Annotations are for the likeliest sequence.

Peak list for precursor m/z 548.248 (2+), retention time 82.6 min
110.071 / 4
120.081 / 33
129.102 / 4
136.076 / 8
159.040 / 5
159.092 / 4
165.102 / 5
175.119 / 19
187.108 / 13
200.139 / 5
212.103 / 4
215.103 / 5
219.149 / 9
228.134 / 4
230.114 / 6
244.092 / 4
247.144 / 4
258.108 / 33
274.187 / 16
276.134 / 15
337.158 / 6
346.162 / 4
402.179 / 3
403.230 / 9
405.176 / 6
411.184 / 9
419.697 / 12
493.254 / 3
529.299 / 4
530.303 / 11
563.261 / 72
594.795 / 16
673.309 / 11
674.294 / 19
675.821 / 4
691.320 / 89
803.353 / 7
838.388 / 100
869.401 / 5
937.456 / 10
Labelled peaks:
mz,ion
838.388,y(6)
691.320,y(5)
563.261,y(4)
258.108,b(2)
120.081,imm. F
175.119,y(1)
674.294,y(5)-NH3
274.187,y(2)
276.134,int FQ
419.697,y(6)^2
673.309,y(5)-H2O
937.456,y(7)
219.149,int VF-CO
403.230,y(3)
411.184,y(6)-NH3^2
230.114,a(2)
405.176,b(3)
337.158,y(5)-H2O^2
159.040,b(1)
247.144,int VF
346.162,y(5)^2
Best match: [+43.0058]-DVFQC[+57.0215]EVR (confidence 0.90)
Modified residues: carbamylation on the N-terminus and carbamidomethylation on C5 | Share of listed intensity explained: 81% | Cleavages seen: 7 of 7 | Protein match: Glia-derived nexin (SERPINE2, P07093) | Residues: 132-139 | Species: Homo sapiens | Precursor neutral mass: 1094.481 Da

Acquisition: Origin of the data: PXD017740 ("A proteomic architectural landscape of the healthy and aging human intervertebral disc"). Sample origin: Homo sapiens. Conditions of this sample: material: intervertebral disc; extract: 4M guanidine hydrochloride extract, tryptic peptides; fraction: high pH reversed-phase fraction 2. Digestion: trypsin. For these measurements the instrument was Orbitrap Fusion Lumos and fragmentation was done by HCD.